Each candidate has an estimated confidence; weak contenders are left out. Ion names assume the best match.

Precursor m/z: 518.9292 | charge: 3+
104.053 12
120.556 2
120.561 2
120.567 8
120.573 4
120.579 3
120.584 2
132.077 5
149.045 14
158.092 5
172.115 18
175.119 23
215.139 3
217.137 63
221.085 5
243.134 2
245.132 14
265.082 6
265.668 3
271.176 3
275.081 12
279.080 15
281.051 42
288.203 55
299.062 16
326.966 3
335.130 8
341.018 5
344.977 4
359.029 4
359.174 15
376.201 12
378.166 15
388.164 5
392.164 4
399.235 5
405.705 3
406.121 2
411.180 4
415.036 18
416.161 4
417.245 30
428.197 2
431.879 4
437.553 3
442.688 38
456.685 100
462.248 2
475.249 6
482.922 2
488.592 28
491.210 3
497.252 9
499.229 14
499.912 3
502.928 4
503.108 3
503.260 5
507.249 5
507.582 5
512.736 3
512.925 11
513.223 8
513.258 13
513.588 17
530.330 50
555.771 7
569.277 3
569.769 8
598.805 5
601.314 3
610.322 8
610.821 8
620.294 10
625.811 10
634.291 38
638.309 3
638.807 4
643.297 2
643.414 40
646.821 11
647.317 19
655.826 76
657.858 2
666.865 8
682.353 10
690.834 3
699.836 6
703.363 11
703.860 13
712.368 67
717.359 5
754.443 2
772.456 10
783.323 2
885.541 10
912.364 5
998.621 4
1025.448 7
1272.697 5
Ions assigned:
175.119: y1 +R
288.203: y2 +L
417.245: y3 +E
530.330: y4 +L
265.668: y4++
643.414: y5 +L
405.705: y6++ +E[+37.9469]
462.248: y7++ +L
598.805: y9++ +C[+57.0215]L
655.826: y10++ +N
437.553: y10+++
712.368: y11++ +I
475.249: y11+++
245.132: b2 +MI
359.174: b3 +N
912.364: b7
1025.448: b8 +L
158.092: y1-NH3
271.176: y2-NH3
399.235: y3-H2O
646.821: y10-H2O++
647.317: y10-NH3++
703.363: y11-H2O++
703.860: y11-NH3++
217.137: a2
512.925: prec-H2O+++
513.258: prec-NH3+++
215.139: internal LE-CO
243.134: internal LE
275.081: internal NC[+57.0215]
388.164: internal INC[+57.0215]
507.249: internal LLE[+37.9469]L
104.053: imm(M)
513.588: prec-NH3+++ isotope
Proposed peptide: MINC[+57.0215]LLELLELR plus a calcium ion in place of two protons (+37.947 Da), site not determined
Assignment confidence: probable, 90%
Organism: Caenorhabditis elegans

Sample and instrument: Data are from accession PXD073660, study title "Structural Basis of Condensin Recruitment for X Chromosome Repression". Material from Caenorhabditis elegans was analysed. The sample: treatment: BS3 cross-linking; dose: 0.5 mM BS3; extract: in-gel trypsin digest of cross-linked bands. For digestion, trypsin was used. Recorded on Orbitrap Ascend.